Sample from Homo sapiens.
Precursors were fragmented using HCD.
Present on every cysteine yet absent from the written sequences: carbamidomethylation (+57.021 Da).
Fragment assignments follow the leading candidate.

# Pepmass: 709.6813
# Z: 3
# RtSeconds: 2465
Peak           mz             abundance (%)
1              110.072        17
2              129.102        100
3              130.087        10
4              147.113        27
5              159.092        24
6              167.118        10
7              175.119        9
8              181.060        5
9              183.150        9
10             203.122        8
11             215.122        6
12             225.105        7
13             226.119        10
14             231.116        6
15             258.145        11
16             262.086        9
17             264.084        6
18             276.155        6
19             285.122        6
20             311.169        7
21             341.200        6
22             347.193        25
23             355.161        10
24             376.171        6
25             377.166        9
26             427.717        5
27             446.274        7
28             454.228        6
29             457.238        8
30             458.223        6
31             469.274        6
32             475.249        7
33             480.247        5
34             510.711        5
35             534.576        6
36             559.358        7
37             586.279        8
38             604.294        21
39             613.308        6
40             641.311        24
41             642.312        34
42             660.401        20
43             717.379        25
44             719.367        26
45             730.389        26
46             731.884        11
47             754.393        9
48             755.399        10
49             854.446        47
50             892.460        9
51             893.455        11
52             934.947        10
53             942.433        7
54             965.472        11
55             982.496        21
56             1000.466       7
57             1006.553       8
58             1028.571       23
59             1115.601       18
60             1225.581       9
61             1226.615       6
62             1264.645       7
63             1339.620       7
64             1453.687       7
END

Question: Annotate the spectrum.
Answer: 147.113 -> y(1); 276.155 -> y(2); 347.193 -> y(3); 475.249 -> y(4); 604.294 -> y(5); 717.379 -> y(6); 854.446 -> y(7); 427.717 -> y(7)^2+; 982.496 -> y(8); 1225.581 -> y(10); 613.308 -> y(10)^2+; 1339.620 -> y(11); 1453.687 -> y(12); 129.102 -> y(1)-H2O; 130.087 -> y(1)-NH3; 258.145 -> y(2)-H2O; 457.238 -> y(4)-H2O; 458.223 -> y(4)-NH3; 586.279 -> y(5)-H2O; 965.472 -> y(8)-NH3; 341.200 -> b(3)-H2O; 942.433 -> b(9)-NH3; 110.072 -> immonium H; 159.092 -> immonium W

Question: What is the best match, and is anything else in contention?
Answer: KMVSDINNGWQHLEQAEK
ID confidence: secure

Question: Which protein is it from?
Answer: Alpha-actinin-4 (ACTN4, O43707), residues 378 to 395.

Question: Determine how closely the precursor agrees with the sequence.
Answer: The theoretical m/z is 709.6811, which gives an error of +0.3 ppm.